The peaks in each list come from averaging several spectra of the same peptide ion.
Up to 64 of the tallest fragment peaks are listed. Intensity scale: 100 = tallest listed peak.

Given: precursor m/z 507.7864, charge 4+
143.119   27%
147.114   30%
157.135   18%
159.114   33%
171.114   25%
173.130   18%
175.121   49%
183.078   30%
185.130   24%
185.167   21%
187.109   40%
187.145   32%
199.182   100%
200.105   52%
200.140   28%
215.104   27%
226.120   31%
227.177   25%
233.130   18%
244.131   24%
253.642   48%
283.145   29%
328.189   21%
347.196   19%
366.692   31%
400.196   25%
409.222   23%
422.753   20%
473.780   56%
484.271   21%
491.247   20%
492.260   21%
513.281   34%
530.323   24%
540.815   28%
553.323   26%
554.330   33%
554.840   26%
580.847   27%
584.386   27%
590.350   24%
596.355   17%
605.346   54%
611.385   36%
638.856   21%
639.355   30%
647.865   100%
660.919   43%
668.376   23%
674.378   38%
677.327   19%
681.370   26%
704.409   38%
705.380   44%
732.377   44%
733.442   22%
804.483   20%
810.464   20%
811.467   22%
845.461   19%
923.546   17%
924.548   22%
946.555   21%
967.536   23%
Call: NPQTGKEITIAAAKVPSFR
Confidence: near certain
Other possibilities: none found
Modified residues: none
Molecular formula: C90H150N26O27
Monoisotopic mass: 2027.1164 Da
Backbone bonds with an ion: 9 of 18
Protein's organism: Escherichia coli
Marked peaks: 175.12 y1 +R, 409.22 y3 +SF, 253.64 y4^2+ +P, 605.35 y5 +V, 733.44 y6 +K, 804.48 y7 +A, 946.56 y9 +AA, 473.78 y9^2+, 530.32 y10^2+ +I, 580.85 y11^2+ +T, 810.46 b16^2+, 639.36 b13-H2O^2+, 845.46 b17-NH3^2+

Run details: organism=Escherichia coli. Ion dissociation was performed by HCD.